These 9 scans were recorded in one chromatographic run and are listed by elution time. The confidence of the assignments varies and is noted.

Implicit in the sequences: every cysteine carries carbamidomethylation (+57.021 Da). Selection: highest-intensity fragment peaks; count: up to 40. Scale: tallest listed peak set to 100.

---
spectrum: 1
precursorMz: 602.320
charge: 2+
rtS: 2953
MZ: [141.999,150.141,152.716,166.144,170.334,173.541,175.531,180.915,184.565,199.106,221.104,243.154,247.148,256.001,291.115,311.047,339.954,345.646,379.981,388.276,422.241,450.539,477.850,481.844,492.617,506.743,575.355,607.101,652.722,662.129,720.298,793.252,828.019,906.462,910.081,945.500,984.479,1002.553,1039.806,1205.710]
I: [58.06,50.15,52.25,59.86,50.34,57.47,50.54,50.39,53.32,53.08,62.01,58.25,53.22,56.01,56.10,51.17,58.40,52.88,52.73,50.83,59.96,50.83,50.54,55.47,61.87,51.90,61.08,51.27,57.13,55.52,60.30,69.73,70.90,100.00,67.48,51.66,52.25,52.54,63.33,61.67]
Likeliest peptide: no reliable match

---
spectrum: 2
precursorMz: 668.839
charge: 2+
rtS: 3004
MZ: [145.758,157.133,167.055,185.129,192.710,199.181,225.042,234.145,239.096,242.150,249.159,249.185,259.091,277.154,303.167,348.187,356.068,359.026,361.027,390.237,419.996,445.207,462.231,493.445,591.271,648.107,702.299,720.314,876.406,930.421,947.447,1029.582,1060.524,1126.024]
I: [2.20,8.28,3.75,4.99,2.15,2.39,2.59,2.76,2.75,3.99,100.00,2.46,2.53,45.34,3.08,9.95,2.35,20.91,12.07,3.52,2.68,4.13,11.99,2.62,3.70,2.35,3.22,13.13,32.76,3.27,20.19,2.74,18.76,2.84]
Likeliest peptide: LYIGDEATALDR
Confidence: about even, 60%
Assigned peaks: 947.447 -> y9, 1060.524 -> y10, 277.154 -> b2, 390.237 -> b3, 930.421 -> y9-NH3, 249.159 -> a2, 157.133 -> int AL-CO, 185.129 -> int AL

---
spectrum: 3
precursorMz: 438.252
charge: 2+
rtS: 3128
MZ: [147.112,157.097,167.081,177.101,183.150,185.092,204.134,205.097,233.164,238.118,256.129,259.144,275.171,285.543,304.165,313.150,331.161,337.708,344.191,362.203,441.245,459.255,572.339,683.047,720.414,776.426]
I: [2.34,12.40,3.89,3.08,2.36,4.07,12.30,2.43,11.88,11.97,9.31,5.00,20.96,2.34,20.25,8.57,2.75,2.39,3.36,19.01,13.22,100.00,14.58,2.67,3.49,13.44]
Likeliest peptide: VGFLPSAGK
Confidence: almost certain, 99%
Organism: Homo sapiens
Assigned peaks: 147.112 -> y1, 204.134 -> y2, 275.171 -> y3, 362.203 -> y4, 459.255 -> y5, 572.339 -> y6, 776.426 -> y8, 157.097 -> b2, 304.165 -> b3, 344.191 -> y4-H2O, 441.245 -> y5-H2O, 167.081 -> int PS-H2O, 177.101 -> int GF-CO, 185.092 -> int PS, 205.097 -> int GF, 238.118 -> int PSA-H2O, 256.129 -> int PSA, 313.150 -> int PSAG

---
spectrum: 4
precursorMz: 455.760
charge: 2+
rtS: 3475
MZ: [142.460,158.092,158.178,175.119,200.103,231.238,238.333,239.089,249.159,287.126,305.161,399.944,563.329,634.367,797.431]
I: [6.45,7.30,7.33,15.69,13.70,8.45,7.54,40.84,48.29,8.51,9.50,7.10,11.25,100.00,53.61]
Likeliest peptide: IYAQIFR
Confidence: almost certain, 99%
Organism: Homo sapiens
Assigned peaks: 175.119 -> y1, 563.329 -> y4, 634.367 -> y5, 797.431 -> y6, 158.092 -> y1-NH3, 305.161 -> y2-NH3, 249.159 -> a2, 200.103 -> int AQ

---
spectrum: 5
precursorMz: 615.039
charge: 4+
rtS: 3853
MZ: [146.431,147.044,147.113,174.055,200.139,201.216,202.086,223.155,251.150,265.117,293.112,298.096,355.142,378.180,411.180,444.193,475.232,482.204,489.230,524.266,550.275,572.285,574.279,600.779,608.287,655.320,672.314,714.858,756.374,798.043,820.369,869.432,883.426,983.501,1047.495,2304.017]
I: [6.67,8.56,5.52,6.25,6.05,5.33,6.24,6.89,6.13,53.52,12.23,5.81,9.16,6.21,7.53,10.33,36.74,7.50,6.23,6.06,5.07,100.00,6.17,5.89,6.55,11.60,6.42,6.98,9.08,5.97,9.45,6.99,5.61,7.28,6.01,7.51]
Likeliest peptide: YEDTQHILCHLNITM[Oxidation]PPCAK
Confidence: highly likely, 90%
Organism: Homo sapiens
Assigned peaks: 147.113 -> y1, 378.180 -> y3, 475.232 -> y4, 572.285 -> y5, 820.369 -> y7, 1047.495 -> y9, 293.112 -> b2, 444.193 -> b7^2, 200.139 -> y2-H2O, 655.320 -> y6-CH4SO, 756.374 -> y7-CH4SO, 983.501 -> y9-CH4SO, 265.117 -> a2, 223.155 -> int HI-CO, 251.150 -> int HI, 298.096 -> int CH, 355.142 -> int PPC, 411.180 -> int LCH, 524.266 -> int HILC

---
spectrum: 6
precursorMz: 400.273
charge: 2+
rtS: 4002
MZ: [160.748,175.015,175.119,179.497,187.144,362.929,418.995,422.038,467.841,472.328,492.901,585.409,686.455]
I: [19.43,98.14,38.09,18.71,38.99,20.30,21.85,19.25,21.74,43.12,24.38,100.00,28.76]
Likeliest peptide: LTIAILR
Confidence: almost certain, 98%
Assigned peaks: 175.119 -> y1, 472.328 -> y4, 585.409 -> y5, 686.455 -> y6, 187.144 -> a2

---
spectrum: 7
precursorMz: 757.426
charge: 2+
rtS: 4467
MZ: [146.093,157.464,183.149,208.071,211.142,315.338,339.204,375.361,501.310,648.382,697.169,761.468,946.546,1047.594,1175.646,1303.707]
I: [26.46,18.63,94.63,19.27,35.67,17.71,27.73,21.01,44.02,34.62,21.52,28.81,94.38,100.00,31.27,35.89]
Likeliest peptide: LPQPPEVGPQPARK
Confidence: about even, 60%
Assigned peaks: 1175.646 -> y11, 1303.707 -> y12, 211.142 -> b2, 339.204 -> b3, 183.149 -> a2

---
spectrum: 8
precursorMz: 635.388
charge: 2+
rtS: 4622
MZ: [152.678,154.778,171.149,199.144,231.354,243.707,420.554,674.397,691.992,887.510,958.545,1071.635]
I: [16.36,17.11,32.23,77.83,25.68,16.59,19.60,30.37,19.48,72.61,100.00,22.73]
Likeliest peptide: VVLAGGVAPALFR
Confidence: highly likely, 90%
Organism: Homo sapiens
Assigned peaks: 674.397 -> y6, 887.510 -> y9, 958.545 -> y10, 1071.635 -> y11, 199.144 -> b2, 171.149 -> a2

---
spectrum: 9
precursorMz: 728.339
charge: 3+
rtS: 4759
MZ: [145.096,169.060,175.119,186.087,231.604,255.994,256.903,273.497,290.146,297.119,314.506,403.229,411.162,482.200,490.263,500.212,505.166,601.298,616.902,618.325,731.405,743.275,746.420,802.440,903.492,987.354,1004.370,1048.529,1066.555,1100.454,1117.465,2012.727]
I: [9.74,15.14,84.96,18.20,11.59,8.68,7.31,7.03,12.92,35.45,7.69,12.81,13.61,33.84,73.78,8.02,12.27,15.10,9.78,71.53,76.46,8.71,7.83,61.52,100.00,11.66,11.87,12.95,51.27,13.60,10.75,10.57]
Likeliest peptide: EGQNANM[Oxidation]ENLYTALQSIDR
Confidence: almost certain, 99%
Organism: Homo sapiens
Assigned peaks: 175.119 -> y1, 290.146 -> y2, 403.229 -> y3, 490.263 -> y4, 618.325 -> y5, 731.405 -> y6, 802.440 -> y7, 903.492 -> y8, 1066.555 -> y9, 500.212 -> b5, 1004.370 -> b9, 1117.465 -> b10, 601.298 -> y5-NH3, 1048.529 -> y9-H2O, 169.060 -> b2-H2O, 297.119 -> b3-H2O, 411.162 -> b4-H2O, 482.200 -> b5-H2O, 743.275 -> b7-H2O, 987.354 -> b9-NH3, 186.087 -> int GQ

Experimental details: The specimen is from Homo sapiens. Digestion of the proteins employed trypsin. These are HCD spectra acquired on Q Exactive.